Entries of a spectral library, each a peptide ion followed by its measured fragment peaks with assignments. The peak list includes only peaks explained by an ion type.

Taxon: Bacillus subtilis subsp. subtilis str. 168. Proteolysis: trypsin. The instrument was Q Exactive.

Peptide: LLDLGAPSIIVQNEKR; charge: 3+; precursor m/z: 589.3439
[101.072,3] <immonium Q>
[143.118,10] <int. LG-CO>
[157.098,6] <int. PS-CO>
[167.081,7] <int. PS-H2O>
[171.113,9] <int. LG>
[175.119,27] <y1>
[185.092,17] <int. PS>
[199.181,87] <a2>
[201.123,27] <int. SI>
[227.175,25] <b2>
[229.118,26] <int. LD>
[242.149,8] <int. LGA>
[280.165,14] <int. PSI-H2O>
[286.140,55] <int. DLG>
[298.176,13] <int. PSI>
[303.213,11] <y2>
[342.202,31] <b3>
[357.176,10] <int. DLGA>
[411.262,7] <int. PSII>
[546.300,8] <y4>
[674.356,15] <y5>
[773.430,39] <y6>
[886.514,40] <y7>
[999.597,10] <y8>
[1086.637,8] <y9>
[1183.680,100] <y10>
[1311.740,5] <y12>
Probability: 0.99

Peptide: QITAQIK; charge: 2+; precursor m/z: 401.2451
[101.072,28] <a1>
[129.102,52] <y1-H2O>
[130.087,39] <y1-NH3>
[145.098,13] <int. TA-CO>
[147.113,61] <y1>
[173.092,15] <int. TA>
[200.103,14] <int. AQ>
[214.155,56] <a2>
[224.140,18] <b2-H2O>
[225.123,10] <b2-NH3>
[242.150,6] <b2>
[242.187,6] <y2-H2O>
[260.197,37] <y2>
[280.675,10] <y5(2+)>
[301.151,44] <int. TAQ>
[325.184,6] <b3-H2O>
[326.170,10] <b3-NH3>
[370.246,9] <y3-H2O>
[371.231,20] <y3-NH3>
[388.257,22] <y3>
[396.225,13] <b4-H2O>
[414.236,12] <b4>
[459.293,48] <y4>
[524.283,45] <b5-H2O>
[560.342,100] <y5>
[673.425,3] <y6>
Probability: 0.99

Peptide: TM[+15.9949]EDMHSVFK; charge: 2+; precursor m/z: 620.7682
[102.055,12] <immonium E>
[110.072,15] <immonium H>
[120.081,38] <immonium F>
[129.103,100] <y1-H2O>
[130.086,41] <y1-NH3>
[147.113,85] <y1>
[185.092,23] <b2-CH4SO>
[249.090,34] <b2>
[276.171,21] <y2-H2O>
[294.181,46] <y2>
[480.280,26] <y4>
[617.341,9] <y5>
[863.414,12] <y7>
[992.443,36] <y8>
Probability: 0.99